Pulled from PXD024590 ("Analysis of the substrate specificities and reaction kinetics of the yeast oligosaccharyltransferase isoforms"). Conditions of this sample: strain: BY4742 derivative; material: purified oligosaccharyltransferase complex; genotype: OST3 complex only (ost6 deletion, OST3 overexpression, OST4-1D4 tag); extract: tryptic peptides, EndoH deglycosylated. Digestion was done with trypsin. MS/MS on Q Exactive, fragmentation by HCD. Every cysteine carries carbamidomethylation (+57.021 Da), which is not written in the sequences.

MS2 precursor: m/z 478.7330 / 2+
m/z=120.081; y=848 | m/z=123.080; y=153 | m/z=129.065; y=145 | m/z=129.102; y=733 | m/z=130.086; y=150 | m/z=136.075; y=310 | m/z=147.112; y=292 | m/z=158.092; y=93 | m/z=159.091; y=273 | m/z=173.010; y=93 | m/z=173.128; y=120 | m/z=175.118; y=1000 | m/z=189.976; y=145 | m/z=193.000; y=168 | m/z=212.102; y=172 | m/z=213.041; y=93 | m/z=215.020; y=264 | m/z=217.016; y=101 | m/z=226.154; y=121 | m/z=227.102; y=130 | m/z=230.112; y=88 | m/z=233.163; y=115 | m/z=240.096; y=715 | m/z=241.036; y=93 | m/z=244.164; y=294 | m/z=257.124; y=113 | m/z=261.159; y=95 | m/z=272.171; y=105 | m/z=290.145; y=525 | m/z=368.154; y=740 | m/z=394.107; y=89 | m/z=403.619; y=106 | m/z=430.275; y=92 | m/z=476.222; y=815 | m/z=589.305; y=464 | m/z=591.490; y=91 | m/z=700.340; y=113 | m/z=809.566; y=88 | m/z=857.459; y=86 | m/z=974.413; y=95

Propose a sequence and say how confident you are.
[Gln->pyro-Glu]-QQQLWDR
Assignment confidence: high
Alternative assignments: none close

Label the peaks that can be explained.
158.092: y1-NH3, 159.091: W immonium, 175.118: y1, 212.102: a2, 240.096: b2, 257.124: int. QQ, 290.145: y2, 368.154: b3, 476.222: y3, 589.305: y4, 700.340: y5-NH3

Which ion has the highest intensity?
m/z 175.118 is identified as y1, representing the last residue (R), charge 1+.

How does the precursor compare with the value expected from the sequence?
Using the theoretical m/z of 478.7329, one obtains an error of +0.3 ppm.

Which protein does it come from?
Acyl-coenzyme A diphosphatase SCS3 (SCS3, P53012), residues 164 to 170.